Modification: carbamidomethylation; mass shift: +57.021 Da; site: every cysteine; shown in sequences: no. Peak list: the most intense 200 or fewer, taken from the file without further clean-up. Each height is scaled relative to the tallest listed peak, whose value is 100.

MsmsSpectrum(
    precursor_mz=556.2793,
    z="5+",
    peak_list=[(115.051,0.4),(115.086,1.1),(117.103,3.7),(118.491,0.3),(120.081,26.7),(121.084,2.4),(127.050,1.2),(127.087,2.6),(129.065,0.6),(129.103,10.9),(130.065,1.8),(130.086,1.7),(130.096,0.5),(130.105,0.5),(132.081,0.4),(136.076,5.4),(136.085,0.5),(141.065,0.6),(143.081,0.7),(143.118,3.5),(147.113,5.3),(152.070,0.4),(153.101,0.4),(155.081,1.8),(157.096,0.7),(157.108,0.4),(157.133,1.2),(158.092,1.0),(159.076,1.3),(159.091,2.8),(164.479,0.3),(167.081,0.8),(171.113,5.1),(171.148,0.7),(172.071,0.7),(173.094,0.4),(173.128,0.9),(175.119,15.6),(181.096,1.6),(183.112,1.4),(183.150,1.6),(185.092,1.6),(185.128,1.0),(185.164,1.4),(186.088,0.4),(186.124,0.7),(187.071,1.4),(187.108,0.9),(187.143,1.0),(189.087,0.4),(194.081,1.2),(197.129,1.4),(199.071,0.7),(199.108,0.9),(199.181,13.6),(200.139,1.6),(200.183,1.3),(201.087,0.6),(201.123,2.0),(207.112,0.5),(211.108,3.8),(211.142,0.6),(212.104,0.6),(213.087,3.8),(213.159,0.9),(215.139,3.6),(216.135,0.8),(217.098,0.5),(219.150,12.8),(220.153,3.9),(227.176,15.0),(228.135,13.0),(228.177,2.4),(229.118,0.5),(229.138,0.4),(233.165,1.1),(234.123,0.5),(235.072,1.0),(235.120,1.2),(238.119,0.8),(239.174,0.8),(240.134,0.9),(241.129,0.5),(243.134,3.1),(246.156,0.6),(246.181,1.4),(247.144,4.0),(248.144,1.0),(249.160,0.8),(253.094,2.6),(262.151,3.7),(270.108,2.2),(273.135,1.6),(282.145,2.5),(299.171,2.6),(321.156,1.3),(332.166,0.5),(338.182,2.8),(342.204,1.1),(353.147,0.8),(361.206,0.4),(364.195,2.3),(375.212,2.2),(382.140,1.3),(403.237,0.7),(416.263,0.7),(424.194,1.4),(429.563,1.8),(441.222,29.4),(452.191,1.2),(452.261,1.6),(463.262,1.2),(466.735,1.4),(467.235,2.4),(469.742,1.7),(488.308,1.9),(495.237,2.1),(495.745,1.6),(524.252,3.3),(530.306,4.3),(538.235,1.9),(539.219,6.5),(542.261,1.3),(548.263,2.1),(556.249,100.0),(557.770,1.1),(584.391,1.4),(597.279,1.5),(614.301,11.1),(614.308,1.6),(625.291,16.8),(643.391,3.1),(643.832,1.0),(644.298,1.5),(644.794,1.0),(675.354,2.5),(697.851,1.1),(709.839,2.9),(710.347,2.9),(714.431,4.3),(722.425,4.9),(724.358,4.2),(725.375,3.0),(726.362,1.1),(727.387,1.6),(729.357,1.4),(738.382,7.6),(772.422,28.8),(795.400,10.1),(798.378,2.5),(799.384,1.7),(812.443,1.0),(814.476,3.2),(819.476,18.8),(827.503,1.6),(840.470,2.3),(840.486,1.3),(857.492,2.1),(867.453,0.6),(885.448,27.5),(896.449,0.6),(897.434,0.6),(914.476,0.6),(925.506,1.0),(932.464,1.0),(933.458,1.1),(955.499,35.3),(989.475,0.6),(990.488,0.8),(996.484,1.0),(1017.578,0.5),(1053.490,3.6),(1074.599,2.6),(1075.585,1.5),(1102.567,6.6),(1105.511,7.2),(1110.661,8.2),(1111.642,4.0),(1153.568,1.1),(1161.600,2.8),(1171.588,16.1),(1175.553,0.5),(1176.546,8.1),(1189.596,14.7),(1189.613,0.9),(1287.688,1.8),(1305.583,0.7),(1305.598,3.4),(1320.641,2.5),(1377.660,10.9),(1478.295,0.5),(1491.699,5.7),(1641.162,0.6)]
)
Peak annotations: {"120.081": "immonium F", "121.084": "immonium F 13C", "129.103": "y1-H2O", "130.086": "y1-NH3", "147.113": "y1", "157.108": "b2++", "243.134": "b6+++", "270.108": "PDG internal", "342.204": "DII internal", "364.195": "b6++", "429.563": "y12+++", "469.742": "b8-NH3++", "488.308": "y4", "597.279": "b5-NH3", "614.301": "b5", "722.425": "y6", "727.387": "b6", "819.476": "y7", "840.470": "b7", "955.499": "b8", "1017.578": "y9", "1074.599": "y10", "1102.567": "b9", "1161.600": "a10", "1171.588": "b10-H2O", "1189.596": "b10", "1189.613": "y11", "1320.641": "b11", "1377.660": "b12", "1491.699": "b13"}
Shortlist:
- RRGEDIIDFSMGNPDGPTPPHIVEK (firm)
Modifications: none
Molecular formula: C120H189N35O39S
Theoretical neutral mass: 2776.3603 Da
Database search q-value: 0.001
Order taken from the database: G3-D5, P17-T18, P20-H21, I22-E24

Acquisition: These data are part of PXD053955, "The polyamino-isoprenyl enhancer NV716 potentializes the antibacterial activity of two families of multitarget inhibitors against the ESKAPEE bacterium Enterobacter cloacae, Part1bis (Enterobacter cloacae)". The sample was taken from Enterobacter cloacae. The sample: strain: ATCC 23355; material: cell lysate; extract: streptavidin enrichment of click-labelled proteins. The protease used was trypsin. The experiment used Q Exactive Plus as its mass spectrometer. The software merged each recognised isotope cluster into one peak at charge 1.